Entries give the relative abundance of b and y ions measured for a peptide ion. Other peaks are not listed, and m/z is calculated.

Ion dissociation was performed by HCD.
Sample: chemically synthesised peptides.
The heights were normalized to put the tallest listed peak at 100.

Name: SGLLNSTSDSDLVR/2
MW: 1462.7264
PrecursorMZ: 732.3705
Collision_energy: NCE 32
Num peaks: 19
145.061 4 b2
175.119 16 y1
258.145 100 b3
274.187 5 y2
371.229 9 b4
387.271 21 y3
485.272 4 b5
502.298 4 y4
572.304 2 b6
589.330 29 y5
704.357 13 y6
791.389 39 y7
892.437 39 y8
962.443 2 b10
979.469 54 y9
1077.469 6 b11
1093.512 75 y10
1190.554 2 b12
1206.596 14 y11

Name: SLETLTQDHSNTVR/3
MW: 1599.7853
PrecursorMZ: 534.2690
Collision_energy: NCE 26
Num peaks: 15
175.119 2 y1
201.123 24 b2
330.166 4 b3
414.702 2 y7++
431.214 2 b4
478.731 3 y8++
529.255 24 y9++
576.310 2 y5
585.797 15 y10++
636.321 46 y11++
700.842 100 y12++
713.369 3 y6
828.396 2 y7
956.454 2 y8
1057.502 2 y9

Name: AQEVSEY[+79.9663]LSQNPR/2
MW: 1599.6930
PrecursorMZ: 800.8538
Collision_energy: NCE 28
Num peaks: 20
175.119 3 y1
200.103 38 b2
272.172 19 y2
329.146 46 b3
386.215 13 y3
428.214 13 b4
514.273 6 y4
515.246 2 b5
587.250 7 y9++
601.305 19 y5
636.785 1 y10++
644.289 1 b6
714.389 14 y6
887.318 3 b7
957.419 20 y7
1000.402 3 b8
1086.462 16 y8
1173.494 100 y9
1272.562 26 y10
1401.605 15 y11

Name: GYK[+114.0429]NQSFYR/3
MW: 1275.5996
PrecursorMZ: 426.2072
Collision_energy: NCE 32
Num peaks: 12
175.119 37 y1
221.092 9 b2
232.119 2 b3++
289.140 6 b4++
338.182 67 y2
463.230 28 b3
485.251 100 y3
528.765 2 y7++
572.283 93 y4
577.273 6 b4
700.341 14 y5
814.384 15 y6

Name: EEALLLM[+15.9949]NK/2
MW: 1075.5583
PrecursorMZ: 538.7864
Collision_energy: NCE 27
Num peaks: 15
147.113 2 y1
259.092 20 b2
261.156 11 y2
317.683 3 y5++
330.130 18 b3
374.225 7 y6++
408.191 29 y3
409.744 4 y7++
443.214 6 b4
521.275 88 y4
556.298 3 b5
634.359 100 y5
747.443 27 y6
818.480 37 y7
947.523 1 y8

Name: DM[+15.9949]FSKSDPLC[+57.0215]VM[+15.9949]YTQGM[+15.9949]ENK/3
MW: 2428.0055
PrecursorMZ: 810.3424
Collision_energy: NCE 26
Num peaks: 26
147.113 20 y1
261.156 11 y2
263.070 46 b2
390.198 7 y3
412.184 7 y7++
462.692 10 b8++
519.234 8 b9++
567.234 27 y9++
594.255 69 y5
599.249 64 b10++
616.768 25 y10++
648.784 33 b11++
696.783 37 y11++
712.297 6 b6
722.314 75 y6
801.852 56 y13++
823.361 87 y7
827.324 53 b7
986.425 100 y8
1037.461 65 b9
1083.979 18 y18++
1133.460 79 y9
1197.491 33 b10
1232.529 40 y10
1296.560 18 b11
1392.559 18 y11

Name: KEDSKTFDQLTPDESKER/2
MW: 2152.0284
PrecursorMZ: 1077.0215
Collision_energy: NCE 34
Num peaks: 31
175.119 25 y1
258.145 5 b2
304.162 5 y2
373.172 21 b3
432.257 4 y3
460.204 12 b4
519.289 26 y4
588.299 46 b5
648.331 70 y5
689.346 9 b6
763.358 7 y6
783.376 2 y13++
836.415 9 b7
847.423 5 y14++
860.411 100 y7
861.397 18 b15++
890.939 18 y15++
948.453 12 y16++
951.442 28 b8
961.458 56 y8
1012.974 7 y17++
1074.543 35 y9
1079.500 11 b9
1192.584 16 b10
1202.601 54 y10
1293.632 16 b11
1317.628 39 y11
1464.697 33 y12
1505.712 5 b13
1565.744 39 y13
1780.871 5 y15